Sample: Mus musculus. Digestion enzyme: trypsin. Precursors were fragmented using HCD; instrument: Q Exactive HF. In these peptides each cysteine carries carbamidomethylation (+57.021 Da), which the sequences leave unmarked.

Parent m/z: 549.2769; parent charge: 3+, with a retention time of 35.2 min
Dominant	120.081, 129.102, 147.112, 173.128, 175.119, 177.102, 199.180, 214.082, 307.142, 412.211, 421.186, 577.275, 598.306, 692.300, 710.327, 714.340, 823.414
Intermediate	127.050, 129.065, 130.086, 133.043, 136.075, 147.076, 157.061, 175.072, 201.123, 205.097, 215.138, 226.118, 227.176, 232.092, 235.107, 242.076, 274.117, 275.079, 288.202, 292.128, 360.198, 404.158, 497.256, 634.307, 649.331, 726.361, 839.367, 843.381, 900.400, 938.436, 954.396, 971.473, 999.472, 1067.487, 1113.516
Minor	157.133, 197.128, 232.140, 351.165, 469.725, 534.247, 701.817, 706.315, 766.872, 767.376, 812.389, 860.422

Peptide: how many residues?
Its length is 14 residues.

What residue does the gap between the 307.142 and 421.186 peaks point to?
Between the peaks lies a gap of 114.044, matching asparagine (N), for which the residue mass is 114.043.

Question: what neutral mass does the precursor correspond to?
By the relation M = (m/z − 1.00728) × 3, M is 1644.809 Da.

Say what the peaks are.
| m/z | ion |
|---|---|
| 199.18 | a2 |
| 823.41 | prec++ |
| 710.33 | y12++ |
| 307.14 | y2 |
| 129.10 | y1-H2O |
| 577.28 | y5 |
| 421.19 | y3 |
| 147.11 | y1 |
| 130.09 | y1-NH3 |
| 227.18 | b2 |
| 404.16 | y3-NH3 |
| 133.04 | imm C(cam) |
| 767.38 | y13++ isotope |
| 701.82 | y12-NH3++ |
| 766.87 | y13++ |
| 706.32 | y6 |

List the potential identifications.
1. LIALREEDEGVNCK - 0.99

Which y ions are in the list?
y1, y2, y3, y5, y6, y12 and y13.